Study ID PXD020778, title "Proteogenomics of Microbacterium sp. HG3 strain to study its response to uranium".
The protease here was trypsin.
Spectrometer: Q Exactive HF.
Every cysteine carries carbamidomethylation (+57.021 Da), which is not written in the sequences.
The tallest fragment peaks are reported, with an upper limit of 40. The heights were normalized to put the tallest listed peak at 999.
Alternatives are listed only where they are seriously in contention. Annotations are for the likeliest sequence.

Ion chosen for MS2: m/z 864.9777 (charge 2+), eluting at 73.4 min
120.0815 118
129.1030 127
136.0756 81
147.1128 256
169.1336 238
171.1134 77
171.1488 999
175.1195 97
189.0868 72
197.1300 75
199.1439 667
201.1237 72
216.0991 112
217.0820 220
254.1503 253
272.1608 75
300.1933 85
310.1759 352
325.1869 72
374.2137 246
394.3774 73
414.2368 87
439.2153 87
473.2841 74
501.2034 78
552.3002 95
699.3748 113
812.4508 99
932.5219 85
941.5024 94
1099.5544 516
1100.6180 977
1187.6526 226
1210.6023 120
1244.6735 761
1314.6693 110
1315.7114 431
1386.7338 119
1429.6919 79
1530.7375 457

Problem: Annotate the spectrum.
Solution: y1 = 175.1195 | y3 = 374.2137 | y4 = 473.2841 | y8 = 932.5219 | y10 = 1100.6180 | y11 = 1187.6526 | y12 = 1244.6735 | y13 = 1315.7114 | y14 = 1386.7338 | b2 = 171.1134 | b3 = 272.1608 | b5 = 414.2368 | b3-18 = 254.1503 | b4-18 = 325.1869 | AGS internal = 216.0991 | imm F = 120.0815

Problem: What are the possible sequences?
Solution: GLTAAAGSPAFAQLVAQR (99%)
Looks chimeric with: VVTDSQGTELFLEYK (2+), giving y1 = 147.1128 | b2 = 199.1439 | b3 = 300.1933 | y2 = 310.1759 | y3 = 439.2153 | y4 = 552.3002 | y5 = 699.3748 | y6 = 812.4508 | y7 = 941.5024 | y12 = 1429.6919 | y13 = 1530.7375